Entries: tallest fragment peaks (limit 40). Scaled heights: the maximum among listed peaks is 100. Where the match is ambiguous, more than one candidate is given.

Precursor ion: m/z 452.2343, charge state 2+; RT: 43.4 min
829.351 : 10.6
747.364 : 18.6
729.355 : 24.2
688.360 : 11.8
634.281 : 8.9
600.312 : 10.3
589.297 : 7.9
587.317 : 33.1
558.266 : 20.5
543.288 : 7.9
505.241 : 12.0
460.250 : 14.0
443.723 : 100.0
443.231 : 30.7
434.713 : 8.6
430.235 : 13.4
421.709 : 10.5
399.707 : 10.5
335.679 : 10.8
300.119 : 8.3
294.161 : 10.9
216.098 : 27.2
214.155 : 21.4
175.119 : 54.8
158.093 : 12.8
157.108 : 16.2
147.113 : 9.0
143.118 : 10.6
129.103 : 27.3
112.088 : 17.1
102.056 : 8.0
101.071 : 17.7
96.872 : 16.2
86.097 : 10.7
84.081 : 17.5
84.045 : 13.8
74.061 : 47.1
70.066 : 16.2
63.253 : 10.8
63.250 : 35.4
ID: RIEGSGER (confidence 90%)
Formula: C35H62N14O14
Calculated mass: 902.4570 Da
Matched intensity: 48%
Residues whose order the peaks leave open: G4-S5
Assignments: 175.119: y1 | 505.241: y5 | 634.281: y6 | 747.364: y7 | 543.288: b5 | 600.312: b6 | 729.355: b7 | 157.108: y1-18 | 158.093: y1-17 | 216.098: y4-17^2 | 443.231: precursor-18^2 | 443.723: precursor-17^2 | 84.045: imm E-18 | 86.097: imm L/I | 102.056: imm E | 112.088: imm R-17

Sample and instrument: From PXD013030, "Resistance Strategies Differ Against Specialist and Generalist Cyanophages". Recorded for this sample: organism: Synechococcus; treatment: cyanophage infection. The protease here was trypsin. Instrument and fragmentation method: Q Exactive, HCD.